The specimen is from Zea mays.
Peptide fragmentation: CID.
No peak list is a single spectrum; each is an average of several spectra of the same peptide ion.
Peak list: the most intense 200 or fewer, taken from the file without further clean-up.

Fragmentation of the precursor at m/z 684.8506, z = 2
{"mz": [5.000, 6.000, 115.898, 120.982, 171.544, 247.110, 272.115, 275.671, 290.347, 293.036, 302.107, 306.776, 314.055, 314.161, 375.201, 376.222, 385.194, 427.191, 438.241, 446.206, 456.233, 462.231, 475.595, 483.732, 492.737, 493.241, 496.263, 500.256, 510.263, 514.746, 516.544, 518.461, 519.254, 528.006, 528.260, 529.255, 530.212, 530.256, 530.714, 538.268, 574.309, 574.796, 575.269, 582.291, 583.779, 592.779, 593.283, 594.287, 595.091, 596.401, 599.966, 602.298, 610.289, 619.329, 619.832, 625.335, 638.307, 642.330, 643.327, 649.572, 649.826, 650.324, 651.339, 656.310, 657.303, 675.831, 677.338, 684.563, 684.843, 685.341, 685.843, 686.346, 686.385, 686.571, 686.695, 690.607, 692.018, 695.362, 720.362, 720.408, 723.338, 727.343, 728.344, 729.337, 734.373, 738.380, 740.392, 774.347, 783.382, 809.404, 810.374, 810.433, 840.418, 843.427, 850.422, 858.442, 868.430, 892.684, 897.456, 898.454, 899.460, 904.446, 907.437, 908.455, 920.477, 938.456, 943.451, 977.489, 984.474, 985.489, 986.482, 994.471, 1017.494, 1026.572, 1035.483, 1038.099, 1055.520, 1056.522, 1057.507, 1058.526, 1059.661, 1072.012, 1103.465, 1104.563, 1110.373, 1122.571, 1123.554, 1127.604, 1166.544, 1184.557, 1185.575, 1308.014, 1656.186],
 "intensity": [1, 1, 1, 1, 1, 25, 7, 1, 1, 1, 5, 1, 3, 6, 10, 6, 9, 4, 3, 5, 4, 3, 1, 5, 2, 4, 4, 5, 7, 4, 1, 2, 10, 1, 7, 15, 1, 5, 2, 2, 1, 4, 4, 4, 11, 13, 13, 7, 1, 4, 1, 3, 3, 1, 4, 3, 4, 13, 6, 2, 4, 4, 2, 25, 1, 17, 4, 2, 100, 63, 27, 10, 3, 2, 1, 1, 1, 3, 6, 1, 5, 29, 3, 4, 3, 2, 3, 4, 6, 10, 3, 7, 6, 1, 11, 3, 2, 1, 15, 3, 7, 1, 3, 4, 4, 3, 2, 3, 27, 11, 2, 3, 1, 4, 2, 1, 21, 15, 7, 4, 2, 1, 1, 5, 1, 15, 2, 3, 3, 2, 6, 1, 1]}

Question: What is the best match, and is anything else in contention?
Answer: ALEASGIAHGSKPM [99%]

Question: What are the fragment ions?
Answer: [(247.110, "y2"), (314.161, "b3"), (375.201, "y3"), (385.194, "b4"), (462.231, "y4"), (483.732, "y10-H2O^2+"), (492.737, "y10^2+"), (519.254, "y5"), (528.260, "y11^2+"), (529.255, "b6"), (530.256, "b6 isotope"), (583.779, "y12-H2O^2+"), (592.779, "y12^2+"), (593.283, "y12^2+ isotope"), (638.307, "y6-H2O"), (642.330, "b7"), (643.327, "b7 isotope"), (656.310, "y6"), (657.303, "y6 isotope"), (675.831, "p-H2O^2+"), (684.843, "p^2+"), (685.341, "p^2+ isotope"), (685.843, "p^2+ 2nd isotope"), (686.346, "p^2+ 3rd isotope"), (695.362, "b8-H2O"), (727.343, "y7"), (728.344, "y7 isotope"), (840.418, "y8"), (850.422, "b9"), (897.456, "y9"), (898.454, "y9 isotope"), (907.437, "b10"), (908.455, "b10 isotope"), (984.474, "y10"), (985.489, "y10 isotope"), (986.482, "y10 2nd isotope"), (994.471, "b11"), (1055.520, "y11"), (1056.522, "y11 isotope"), (1104.563, "b12-H2O"), (1122.571, "b12"), (1166.544, "y12-H2O"), (1184.557, "y12")]

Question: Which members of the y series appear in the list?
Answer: y2, y3, y4, y5, y6, y7, y8, y9, y10, y11 and y12.